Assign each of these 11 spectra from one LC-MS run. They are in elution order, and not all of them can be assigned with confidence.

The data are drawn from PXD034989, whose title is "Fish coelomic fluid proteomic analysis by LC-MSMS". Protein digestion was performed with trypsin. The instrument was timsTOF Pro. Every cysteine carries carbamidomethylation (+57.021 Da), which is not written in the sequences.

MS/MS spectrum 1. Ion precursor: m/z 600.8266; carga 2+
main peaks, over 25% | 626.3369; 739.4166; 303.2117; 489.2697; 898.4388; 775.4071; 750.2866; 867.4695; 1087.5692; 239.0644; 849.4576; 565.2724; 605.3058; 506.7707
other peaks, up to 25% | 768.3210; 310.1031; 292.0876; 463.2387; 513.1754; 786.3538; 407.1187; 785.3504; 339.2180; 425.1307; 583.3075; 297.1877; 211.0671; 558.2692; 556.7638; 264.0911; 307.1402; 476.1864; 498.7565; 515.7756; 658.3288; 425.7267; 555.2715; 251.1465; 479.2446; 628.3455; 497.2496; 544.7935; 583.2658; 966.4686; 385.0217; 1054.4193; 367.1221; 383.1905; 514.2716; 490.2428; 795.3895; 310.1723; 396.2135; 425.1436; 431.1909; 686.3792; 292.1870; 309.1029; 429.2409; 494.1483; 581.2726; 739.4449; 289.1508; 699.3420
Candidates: {"LGYQLHADKR": "confident, 99%"}
Intensity explained: 33% | Bonds covered: 7 of 9 | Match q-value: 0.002 | Precursor neutral mass: 1199.639 Da
Ions assigned: 303.2117 (y2) | 425.7267 (y7-17^2+) | 489.2697 (y4) | 506.7707 (y8-18^2+) | 515.7756 (y8^2+) | 626.3369 (y5) | 739.4166 (y6) | 849.4576 (y7-18) | 867.4695 (y7) | 898.4388 (b8) | 1087.5692 (y9)

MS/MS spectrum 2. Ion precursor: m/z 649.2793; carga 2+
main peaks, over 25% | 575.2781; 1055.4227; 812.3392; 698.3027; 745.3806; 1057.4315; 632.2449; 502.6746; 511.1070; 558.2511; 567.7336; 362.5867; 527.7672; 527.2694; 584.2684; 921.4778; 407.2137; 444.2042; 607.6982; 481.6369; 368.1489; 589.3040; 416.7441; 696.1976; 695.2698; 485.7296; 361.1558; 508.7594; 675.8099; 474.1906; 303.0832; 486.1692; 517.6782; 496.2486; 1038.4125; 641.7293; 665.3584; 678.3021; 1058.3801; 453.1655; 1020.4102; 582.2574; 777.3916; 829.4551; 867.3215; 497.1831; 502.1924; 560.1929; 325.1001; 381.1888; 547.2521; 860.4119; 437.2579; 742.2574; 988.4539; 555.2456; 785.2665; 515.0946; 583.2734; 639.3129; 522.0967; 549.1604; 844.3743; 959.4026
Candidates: {"ELNENDSGEYK": "fairly confident, 90%"}
Intensity explained: 14% | Bonds covered: 5 of 10 | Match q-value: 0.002 | Precursor neutral mass: 1296.544 Da
Ions assigned: 496.2486 (y4) | 582.2574 (b5-18) | 583.2734 (y5) | 698.3027 (y6) | 812.3392 (y7) | 1038.4125 (y9-17) | 1055.4227 (y9)

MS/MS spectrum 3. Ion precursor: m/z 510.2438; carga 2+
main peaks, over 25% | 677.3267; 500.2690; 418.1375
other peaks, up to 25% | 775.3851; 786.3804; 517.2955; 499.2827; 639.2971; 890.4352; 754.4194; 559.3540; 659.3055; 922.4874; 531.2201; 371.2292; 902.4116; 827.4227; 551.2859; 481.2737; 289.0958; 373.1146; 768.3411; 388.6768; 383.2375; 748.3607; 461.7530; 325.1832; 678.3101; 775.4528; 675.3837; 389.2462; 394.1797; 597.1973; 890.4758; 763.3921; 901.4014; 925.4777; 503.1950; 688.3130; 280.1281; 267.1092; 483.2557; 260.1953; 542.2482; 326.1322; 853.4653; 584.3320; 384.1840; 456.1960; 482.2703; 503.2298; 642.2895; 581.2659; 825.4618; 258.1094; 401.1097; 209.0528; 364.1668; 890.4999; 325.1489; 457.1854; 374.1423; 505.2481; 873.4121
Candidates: {"ENVCQELK": "fairly confident, 85%", "something unlisted": "doubtful, 15%"}
Intensity explained: 44% | Bonds covered: 4 of 7 | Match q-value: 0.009 | Precursor neutral mass: 1018.473 Da
Ions assigned: 260.1953 (y2) | 325.1489 (b3-18) | 326.1322 (b3-17) | 371.2292 (y3-18) | 418.1375 (int CQE) | 499.2827 (y4-18) | 500.2690 (y4-17) | 503.1950 (b4) | 517.2955 (y4) | 531.2201 (int CQEL) | 677.3267 (y5) | 873.4121 (y7-17) | 890.4352 (y7)

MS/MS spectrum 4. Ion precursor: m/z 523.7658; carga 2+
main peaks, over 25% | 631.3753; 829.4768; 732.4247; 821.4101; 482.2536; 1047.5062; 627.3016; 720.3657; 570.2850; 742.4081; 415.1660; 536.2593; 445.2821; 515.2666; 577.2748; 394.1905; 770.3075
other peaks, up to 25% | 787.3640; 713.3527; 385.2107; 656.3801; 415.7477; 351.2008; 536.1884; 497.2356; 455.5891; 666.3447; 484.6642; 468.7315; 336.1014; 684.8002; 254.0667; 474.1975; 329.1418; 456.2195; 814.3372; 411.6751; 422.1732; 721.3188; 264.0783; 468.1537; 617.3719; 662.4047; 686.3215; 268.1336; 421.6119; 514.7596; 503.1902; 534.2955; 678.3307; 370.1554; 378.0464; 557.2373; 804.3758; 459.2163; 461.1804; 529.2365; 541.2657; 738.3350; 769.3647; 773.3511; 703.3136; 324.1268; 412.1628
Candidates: {"CGPTSVNAIK": "leaning, 80%", "something unlisted": "doubtful, 20%"}
Precursor neutral mass: 1045.517 Da
Ions assigned: 385.2107 (int PTSV) | 445.2821 (y4) | 503.1902 (b5) | 514.7596 (precursor-18^2+) | 570.2850 (int PTSVNA) | 631.3753 (y6) | 732.4247 (y7) | 770.3075 (b8-17) | 829.4768 (y8)

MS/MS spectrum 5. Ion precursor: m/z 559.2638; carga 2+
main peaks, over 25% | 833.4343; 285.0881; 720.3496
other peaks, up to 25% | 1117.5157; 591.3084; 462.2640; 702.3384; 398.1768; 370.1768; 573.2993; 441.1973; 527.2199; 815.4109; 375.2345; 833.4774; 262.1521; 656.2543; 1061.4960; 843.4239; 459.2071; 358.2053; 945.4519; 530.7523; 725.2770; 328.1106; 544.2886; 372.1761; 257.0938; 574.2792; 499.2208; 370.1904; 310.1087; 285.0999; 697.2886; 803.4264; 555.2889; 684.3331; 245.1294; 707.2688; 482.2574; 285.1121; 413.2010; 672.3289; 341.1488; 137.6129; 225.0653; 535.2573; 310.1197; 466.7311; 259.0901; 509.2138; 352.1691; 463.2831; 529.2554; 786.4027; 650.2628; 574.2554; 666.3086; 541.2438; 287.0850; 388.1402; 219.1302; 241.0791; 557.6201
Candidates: none found
Precursor neutral mass: 1116.513 Da

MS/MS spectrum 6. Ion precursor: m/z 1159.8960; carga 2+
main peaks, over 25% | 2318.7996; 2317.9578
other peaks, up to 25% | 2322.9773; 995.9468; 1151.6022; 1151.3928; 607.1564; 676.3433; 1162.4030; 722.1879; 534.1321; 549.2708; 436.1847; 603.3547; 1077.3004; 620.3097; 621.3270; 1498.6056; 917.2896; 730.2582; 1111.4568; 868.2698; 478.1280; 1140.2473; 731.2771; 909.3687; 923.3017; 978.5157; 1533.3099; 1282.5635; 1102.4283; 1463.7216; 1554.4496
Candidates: {"DSDCEDNSDEENCEALECK": "fairly confident, 90%"}
Intensity explained: 49% | Bonds covered: 7 of 18 | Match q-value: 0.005 | Precursor neutral mass: 2317.777 Da
Ions assigned: 436.1847 (y3) | 478.1280 (b4) | 549.2708 (y4) | 607.1564 (b5) | 620.3097 (y5) | 722.1879 (b6) | 909.3687 (y7) | 1151.3928 (precursor-17^2+) | 2318.7996 (precursor)

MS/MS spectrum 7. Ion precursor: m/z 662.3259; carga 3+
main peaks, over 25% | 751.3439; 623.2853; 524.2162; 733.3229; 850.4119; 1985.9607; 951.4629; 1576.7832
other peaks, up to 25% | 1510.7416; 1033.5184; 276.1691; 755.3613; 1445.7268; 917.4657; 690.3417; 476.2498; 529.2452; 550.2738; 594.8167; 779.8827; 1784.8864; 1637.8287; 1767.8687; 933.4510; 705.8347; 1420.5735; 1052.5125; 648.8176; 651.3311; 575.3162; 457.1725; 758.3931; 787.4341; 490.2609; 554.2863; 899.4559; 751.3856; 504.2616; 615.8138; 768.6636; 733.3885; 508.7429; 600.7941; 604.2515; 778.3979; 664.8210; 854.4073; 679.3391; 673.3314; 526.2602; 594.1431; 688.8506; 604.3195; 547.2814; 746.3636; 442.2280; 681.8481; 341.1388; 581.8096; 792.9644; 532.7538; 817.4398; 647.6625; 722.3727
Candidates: {"AEFKVDKDTTVQVDMMK": "confident, 99%"}
Intensity explained: 56% | Bonds covered: 13 of 16 | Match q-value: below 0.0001 | Precursor neutral mass: 1983.956 Da
Ions assigned: 276.1691 (int FK) | 442.2280 (int VQVD) | 476.2498 (b4) | 490.2609 (int FKVD) | 524.2162 (y4) | 575.3162 (b5) | 623.2853 (y5) | 673.3314 (b6-17) | 681.8481 (b12^2+) | 690.3417 (b6) | 705.8347 (y12^2+) | 722.3727 (b13-18^2+) | 733.3229 (y6-18) | 746.3636 (y13-18^2+) | 751.3439 (y6) | 755.3613 (y13^2+) | 779.8827 (b14-18^2+) | 850.4119 (y7) | 854.4073 (b15^2+) | 933.4510 (b8) | 951.4629 (y8) | 1052.5125 (y9) | 1576.7832 (b14) | 1637.8287 (y14) | 1767.8687 (y15-17) | 1784.8864 (y15)

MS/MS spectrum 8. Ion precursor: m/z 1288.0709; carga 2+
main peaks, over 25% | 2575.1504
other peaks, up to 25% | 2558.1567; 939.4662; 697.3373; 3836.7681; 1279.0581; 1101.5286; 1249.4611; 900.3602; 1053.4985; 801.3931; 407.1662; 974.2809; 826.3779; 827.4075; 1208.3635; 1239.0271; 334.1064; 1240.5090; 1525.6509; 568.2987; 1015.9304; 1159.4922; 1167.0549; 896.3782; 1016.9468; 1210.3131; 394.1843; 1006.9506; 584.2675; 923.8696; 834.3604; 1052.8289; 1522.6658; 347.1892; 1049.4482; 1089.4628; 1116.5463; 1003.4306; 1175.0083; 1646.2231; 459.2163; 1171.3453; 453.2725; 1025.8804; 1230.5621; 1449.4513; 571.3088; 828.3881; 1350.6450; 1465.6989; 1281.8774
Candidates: {"DEEPILELNPAENTDTESTENSK": "fairly confident, 90%"}
Intensity explained: 66% | Bonds covered: 8 of 22 | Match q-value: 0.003 | Precursor neutral mass: 2574.127 Da
Ions assigned: 459.2163 (y4-18) | 584.2675 (b5) | 697.3373 (b6) | 826.3779 (b7) | 939.4662 (b8) | 1053.4985 (b9) | 1101.5286 (y20^2+) | 1230.5621 (y22^2+) | 1279.0581 (precursor-18^2+) | 1350.6450 (b12) | 1522.6658 (y14) | 2575.1504 (precursor)

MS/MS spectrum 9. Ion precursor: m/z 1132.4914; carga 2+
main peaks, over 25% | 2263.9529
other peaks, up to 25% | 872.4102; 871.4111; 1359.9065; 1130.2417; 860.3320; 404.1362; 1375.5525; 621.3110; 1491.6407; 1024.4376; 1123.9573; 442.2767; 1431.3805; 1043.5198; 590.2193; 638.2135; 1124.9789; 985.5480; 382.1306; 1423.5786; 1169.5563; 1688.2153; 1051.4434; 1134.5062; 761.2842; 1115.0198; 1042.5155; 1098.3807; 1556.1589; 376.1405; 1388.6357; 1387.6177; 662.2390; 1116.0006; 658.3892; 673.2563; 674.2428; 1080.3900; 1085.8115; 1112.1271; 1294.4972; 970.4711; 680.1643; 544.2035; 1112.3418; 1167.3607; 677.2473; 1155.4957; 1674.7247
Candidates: {"NSDSWTWSDGSAVSYQNFGR": "fairly confident, 90%"}
Intensity explained: 63% | Bonds covered: 6 of 19 | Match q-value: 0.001 | Precursor neutral mass: 2262.968 Da
Ions assigned: 404.1362 (b4) | 590.2193 (b5) | 621.3110 (y5) | 673.2563 (b6-18) | 674.2428 (b6-17) | 860.3320 (b7-17) | 871.4111 (y7) | 872.4102 (y7 13C) | 970.4711 (y8) | 1123.9573 (precursor-17^2+) | 1294.4972 (b12) | 1375.5525 (b13-18) | 1387.6177 (y13) | 1674.7247 (y15) | 2263.9529 (precursor)

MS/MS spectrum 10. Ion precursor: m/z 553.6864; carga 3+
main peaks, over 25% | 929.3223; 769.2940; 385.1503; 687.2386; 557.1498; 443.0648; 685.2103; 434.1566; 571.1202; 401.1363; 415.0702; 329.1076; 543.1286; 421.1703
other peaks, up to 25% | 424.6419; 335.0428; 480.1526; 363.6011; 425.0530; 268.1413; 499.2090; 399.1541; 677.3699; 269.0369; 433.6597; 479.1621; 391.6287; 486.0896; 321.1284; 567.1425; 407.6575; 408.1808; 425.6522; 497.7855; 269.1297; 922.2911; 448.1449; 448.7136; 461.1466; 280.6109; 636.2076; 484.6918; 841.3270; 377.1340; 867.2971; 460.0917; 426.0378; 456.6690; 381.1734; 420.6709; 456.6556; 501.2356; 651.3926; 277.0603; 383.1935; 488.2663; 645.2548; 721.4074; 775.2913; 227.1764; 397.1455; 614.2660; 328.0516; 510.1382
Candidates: {"IIILKIVHGRINNR": "doubtful, 25%", "something unlisted": "leaning, 75%"}
Precursor neutral mass: 1658.037 Da
Ions assigned: 227.1764 (b2)

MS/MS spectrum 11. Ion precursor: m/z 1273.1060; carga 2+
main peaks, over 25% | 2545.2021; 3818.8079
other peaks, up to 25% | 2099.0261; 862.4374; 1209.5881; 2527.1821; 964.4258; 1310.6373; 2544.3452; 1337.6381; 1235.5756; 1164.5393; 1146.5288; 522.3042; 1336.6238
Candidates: {"MSLDPCLFSLATPSYPQDFSLR": "fairly confident, 90%"}
Intensity explained: 76% | Bonds covered: 7 of 21 | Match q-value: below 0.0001 | Precursor neutral mass: 2544.197 Da
Ions assigned: 522.3042 (y4) | 862.4374 (y7) | 964.4258 (b8) | 1146.5288 (b10-18) | 1164.5393 (b10) | 1209.5881 (y10) | 1235.5756 (b11) | 1310.6373 (y11) | 1336.6238 (b12) | 2099.0261 (y18) | 2545.2021 (precursor)